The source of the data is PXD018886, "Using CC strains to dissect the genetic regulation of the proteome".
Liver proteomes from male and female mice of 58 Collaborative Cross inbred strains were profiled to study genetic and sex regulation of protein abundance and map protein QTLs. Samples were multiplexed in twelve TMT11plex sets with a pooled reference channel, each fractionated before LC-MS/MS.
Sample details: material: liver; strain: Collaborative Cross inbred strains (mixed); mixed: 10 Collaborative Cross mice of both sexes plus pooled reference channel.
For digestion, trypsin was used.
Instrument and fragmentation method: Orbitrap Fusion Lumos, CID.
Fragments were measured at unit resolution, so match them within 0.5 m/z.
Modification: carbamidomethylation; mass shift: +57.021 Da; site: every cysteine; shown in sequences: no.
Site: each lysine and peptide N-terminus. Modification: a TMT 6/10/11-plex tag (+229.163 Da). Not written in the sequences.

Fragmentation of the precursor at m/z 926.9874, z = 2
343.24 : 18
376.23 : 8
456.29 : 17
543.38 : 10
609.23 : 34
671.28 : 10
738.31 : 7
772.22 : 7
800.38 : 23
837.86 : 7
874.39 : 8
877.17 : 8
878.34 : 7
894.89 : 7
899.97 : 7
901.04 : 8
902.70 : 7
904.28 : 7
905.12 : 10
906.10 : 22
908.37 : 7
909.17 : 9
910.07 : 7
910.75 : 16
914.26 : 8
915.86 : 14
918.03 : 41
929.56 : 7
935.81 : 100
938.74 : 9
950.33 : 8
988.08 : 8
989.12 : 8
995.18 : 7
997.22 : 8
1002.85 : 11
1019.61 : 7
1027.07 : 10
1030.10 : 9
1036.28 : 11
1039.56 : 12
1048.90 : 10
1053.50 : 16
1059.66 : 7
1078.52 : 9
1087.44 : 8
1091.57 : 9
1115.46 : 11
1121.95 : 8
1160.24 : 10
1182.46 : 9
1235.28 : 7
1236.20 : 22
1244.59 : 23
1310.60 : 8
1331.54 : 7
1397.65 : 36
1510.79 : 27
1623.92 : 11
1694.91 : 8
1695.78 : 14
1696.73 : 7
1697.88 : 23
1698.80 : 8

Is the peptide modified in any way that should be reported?
The answer is no.

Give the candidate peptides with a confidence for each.
LLSQEEWESLFSR (confidence 0.99)

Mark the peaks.
343.24 -> b1+, 456.29 -> b2+, 543.38 -> b3+, 609.23 -> y5+, 671.28 -> b4+, 738.31 -> y6+, 800.38 -> b5+, 918.03 -> p-H2O++, 929.56 -> b6+, 1053.50 -> y8+, 1115.46 -> b7+, 1182.46 -> y9+, 1244.59 -> b8+, 1310.60 -> y10+, 1331.54 -> b9+, 1397.65 -> y11+, 1510.79 -> y12+